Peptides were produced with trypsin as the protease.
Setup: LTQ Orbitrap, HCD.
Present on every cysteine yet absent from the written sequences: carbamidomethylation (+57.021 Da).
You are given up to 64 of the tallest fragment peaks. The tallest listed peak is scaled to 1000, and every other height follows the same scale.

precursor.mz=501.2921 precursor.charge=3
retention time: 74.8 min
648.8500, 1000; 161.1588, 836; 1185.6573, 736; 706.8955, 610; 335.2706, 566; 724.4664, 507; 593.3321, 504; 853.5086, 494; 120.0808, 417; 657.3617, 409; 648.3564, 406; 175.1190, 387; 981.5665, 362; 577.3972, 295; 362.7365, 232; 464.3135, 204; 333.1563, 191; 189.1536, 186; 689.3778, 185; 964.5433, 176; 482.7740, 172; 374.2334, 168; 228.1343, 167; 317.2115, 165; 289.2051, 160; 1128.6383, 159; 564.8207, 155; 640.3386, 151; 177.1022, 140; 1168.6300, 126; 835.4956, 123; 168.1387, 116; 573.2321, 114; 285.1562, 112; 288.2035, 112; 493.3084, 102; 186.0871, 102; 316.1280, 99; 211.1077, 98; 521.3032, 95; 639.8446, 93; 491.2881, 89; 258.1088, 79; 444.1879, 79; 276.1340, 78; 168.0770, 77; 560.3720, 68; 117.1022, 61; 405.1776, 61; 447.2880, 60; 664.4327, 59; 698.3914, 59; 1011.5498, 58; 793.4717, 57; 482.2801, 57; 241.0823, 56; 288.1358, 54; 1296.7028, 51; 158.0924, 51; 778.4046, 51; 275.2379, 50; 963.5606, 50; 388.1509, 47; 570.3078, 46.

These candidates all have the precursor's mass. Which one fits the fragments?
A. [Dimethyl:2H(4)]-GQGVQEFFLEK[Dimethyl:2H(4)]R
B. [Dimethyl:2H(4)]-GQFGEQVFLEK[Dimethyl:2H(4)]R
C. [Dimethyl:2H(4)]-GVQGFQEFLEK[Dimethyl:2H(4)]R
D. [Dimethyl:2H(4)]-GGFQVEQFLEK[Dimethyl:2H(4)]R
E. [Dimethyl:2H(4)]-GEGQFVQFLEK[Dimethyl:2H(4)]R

The answer is C.

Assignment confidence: very likely
Ions assigned: 648.8500 y10-NH3++; 161.1588 a2; 1185.6573 y9; 706.8955 y11++; 335.2706 y2; 724.4664 y5; 593.3321 y9++; 853.5086 y6; 120.0808 F immonium; 657.3617 y10++; 648.3564 y10-H2O++; 175.1190 y1; 981.5665 y7; 577.3972 y4; 362.7365 y5++; 464.3135 y3; 333.1563 QGF internal; 189.1536 b2; 964.5433 y7-NH3; 482.7740 y7-NH3++; 374.2334 b4; 228.1343 VQ internal; 317.2115 b3; 289.2051 y4++; 1128.6383 y8; 564.8207 y8++; 1168.6300 y9-NH3; 835.4956 y6-H2O; 168.1387 y2++; 285.1562 VQG internal; 493.3084 a5; 186.0871 QG internal; 521.3032 b5; 491.2881 y7++; 258.1088 QE internal; 276.1340 FQ internal; 560.3720 y4-NH3; 405.1776 FQE internal; 447.2880 y3-NH3; 482.2801 y7-H2O++; 158.0924 y1-NH3; 778.4046 b7; 963.5606 y7-H2O